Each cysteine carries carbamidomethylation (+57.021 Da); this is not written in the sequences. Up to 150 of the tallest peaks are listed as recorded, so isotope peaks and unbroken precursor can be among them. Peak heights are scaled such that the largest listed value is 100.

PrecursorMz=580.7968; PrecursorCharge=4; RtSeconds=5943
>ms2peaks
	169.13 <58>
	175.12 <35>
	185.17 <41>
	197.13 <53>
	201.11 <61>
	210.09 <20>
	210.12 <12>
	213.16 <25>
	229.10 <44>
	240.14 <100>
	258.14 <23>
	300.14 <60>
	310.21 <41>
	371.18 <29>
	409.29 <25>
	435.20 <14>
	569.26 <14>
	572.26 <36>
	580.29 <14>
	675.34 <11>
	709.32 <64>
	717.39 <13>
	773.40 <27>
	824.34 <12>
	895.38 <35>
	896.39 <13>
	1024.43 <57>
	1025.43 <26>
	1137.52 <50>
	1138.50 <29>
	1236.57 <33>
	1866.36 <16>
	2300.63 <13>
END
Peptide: GSLFPMAAPVLVIEADHHMER (99%)
Modifications: none | Molecular formula: C103H162N28O29S2 | Monoisotopic mass: 2319.1504 Da | Cleavages seen: 12 of 20 | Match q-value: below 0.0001 | Precursor neutral mass: 2319.158 Da | Residues the ladder does not order: G1-L3, F4-A8, P9-V10, M19-E20
Assignments:
175.12 → y1
435.20 → y3
572.26 → y4
709.32 → y5
824.34 → y6
895.38 → y7
1024.43 → y8
1137.52 → y9
569.26 → y9++
1236.57 → y10
675.34 → y11++
773.40 → y13++
258.14 → b3
240.14 → b3-H2O
169.13 → int(PV-CO)
185.17 → int(VL-CO)
197.13 → int(PV)
201.11 → int(PM-CO)
213.16 → int(VL)
229.10 → int(PM)
300.14 → int(PMA)
310.21 → int(PVL)
371.18 → int(PMAA)
896.39 → y7 M+1
1025.43 → y8 M+1

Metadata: Digestion: trypsin. Instrument: Q Exactive.